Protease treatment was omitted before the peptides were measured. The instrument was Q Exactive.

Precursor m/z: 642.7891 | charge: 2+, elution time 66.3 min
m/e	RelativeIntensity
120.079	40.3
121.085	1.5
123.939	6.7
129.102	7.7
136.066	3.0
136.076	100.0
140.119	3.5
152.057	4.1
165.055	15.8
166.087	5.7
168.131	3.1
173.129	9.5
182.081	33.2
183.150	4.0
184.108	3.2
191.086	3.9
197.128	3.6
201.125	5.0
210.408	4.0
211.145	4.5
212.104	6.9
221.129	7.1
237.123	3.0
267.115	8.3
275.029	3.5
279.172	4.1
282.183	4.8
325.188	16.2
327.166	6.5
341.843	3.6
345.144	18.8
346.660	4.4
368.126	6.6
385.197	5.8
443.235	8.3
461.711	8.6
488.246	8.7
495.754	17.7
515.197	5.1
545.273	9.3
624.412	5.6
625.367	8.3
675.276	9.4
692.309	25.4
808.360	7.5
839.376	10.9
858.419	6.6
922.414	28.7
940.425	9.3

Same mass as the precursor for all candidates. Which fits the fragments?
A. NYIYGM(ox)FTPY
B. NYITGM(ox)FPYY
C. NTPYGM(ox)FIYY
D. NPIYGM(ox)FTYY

Best fit: D
The matched b and y ions number 1 for A, 3 for B, 3 for C and 9 for D.

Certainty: 0.99
Fragment annotation: 120.079 imm. F; 136.076 imm. Y; 182.081 y1; 183.150 PI-CO internal; 184.108 a2; 211.145 PI internal; 212.104 b2; 325.188 b3; 345.144 y2; 368.126 YGM(ox) internal; 488.246 b4; 515.197 YGM(ox)F internal; 545.273 b5; 675.276 b6-NH3; 692.309 b6; 839.376 b7; 922.414 b8-H2O; 940.425 b8